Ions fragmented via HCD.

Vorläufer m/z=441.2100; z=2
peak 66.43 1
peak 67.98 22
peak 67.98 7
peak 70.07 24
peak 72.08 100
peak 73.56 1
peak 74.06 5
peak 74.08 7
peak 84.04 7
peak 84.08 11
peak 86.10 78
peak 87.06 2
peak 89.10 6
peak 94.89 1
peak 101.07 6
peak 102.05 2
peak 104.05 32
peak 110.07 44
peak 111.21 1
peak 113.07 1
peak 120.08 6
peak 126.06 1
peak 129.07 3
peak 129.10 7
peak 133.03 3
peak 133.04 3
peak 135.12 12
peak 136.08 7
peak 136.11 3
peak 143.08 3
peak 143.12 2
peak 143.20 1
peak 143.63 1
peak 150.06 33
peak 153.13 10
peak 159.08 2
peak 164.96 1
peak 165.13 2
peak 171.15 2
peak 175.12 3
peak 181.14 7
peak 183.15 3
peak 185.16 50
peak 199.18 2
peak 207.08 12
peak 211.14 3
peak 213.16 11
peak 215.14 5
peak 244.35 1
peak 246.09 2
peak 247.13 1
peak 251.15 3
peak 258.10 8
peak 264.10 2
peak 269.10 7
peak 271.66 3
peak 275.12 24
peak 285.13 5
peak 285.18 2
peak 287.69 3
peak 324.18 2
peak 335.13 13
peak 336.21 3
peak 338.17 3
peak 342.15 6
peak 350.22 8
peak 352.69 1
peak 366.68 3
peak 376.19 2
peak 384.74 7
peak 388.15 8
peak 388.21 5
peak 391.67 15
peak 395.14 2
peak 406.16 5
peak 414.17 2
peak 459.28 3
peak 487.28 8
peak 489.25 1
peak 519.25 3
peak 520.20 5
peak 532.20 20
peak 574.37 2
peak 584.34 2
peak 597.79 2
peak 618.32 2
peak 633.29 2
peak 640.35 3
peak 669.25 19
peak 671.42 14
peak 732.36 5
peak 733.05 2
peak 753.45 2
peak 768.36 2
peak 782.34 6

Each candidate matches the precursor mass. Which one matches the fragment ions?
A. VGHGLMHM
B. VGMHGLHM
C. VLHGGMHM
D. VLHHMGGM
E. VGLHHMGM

Option D.

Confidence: very strong
Explained peaks:
72.08,immonium V
86.10,immonium L/I
185.16,a2
110.07,immonium H
150.06,y1
104.05,immonium M
275.12,int. HH
532.20,y5
669.25,y6
391.67,y7++
335.13,y6++
207.08,y2
213.16,b2
350.22,b3
487.28,b4
269.10,int. HM
782.34,y7
388.21,int. LHH
732.36,b7
406.16,int. HHM
366.68,b7++
338.17,b6++
459.28,a4
251.15,int. LH
395.14,y4
618.32,b5
246.09,y3-H2O
264.10,y3
247.13,int. HH-CO